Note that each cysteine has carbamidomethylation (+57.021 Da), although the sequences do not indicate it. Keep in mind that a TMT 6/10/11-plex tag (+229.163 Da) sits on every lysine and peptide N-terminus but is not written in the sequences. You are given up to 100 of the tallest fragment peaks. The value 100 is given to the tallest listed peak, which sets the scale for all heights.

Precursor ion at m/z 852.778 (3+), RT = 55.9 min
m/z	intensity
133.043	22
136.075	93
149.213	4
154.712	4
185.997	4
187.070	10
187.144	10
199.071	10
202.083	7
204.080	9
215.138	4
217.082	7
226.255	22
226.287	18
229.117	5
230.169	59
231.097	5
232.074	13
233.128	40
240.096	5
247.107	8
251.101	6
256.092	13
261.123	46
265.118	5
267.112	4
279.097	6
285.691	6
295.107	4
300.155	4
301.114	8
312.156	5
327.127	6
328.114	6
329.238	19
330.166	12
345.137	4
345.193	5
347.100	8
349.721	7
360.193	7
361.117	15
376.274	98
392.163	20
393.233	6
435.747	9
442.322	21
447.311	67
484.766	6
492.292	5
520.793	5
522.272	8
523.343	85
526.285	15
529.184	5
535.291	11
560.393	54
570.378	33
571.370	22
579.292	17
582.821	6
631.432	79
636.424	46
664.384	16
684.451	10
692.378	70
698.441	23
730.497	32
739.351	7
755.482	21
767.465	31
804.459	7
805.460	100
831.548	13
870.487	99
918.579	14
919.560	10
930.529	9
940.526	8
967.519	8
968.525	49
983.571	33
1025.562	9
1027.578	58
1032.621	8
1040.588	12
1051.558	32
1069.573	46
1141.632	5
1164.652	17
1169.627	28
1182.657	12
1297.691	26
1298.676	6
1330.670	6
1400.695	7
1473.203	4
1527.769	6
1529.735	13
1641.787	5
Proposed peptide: VLQQGDIGECAEPYMIFK, 99%
Matched intensity: 42%
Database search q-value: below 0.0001
Protein match: Dedicator of cytokinesis protein 7 (DOCK7, Q96N67)
Protein positions: 349-366
Observed mass: 2555.312 Da
Assignments: 870.487 [b6], 376.274 [y1], 136.075 [imm. Y], 523.343 [y2], 230.169 [cleaved tag], 1027.578 [y6], 636.424 [y3], 983.571 [b7], 570.378 [b3], 767.465 [y4], 1169.627 [b9], 698.441 [b4], 133.043 [imm. C(cam)], 442.322 [b2], 392.163 [int(PYM)], 329.238 [b1], 361.117 [int(ECA)], 1529.735 [b12], 1040.588 [b8], 930.529 [y5], 347.100 [int(GEC)], 301.114 [int(QGD)], 1400.695 [b11], 1141.632 [a9], 300.155 [int(IGE)]

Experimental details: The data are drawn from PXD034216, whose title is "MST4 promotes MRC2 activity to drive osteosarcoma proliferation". Species of origin: Homo sapiens. The sample: strain: SaOS-2; material: osteosarcoma cells; tmt mix: MST4 overexpression and empty vector control, three replicates each. Protein digestion was performed with trypsin. Setup: Orbitrap Fusion, HCD.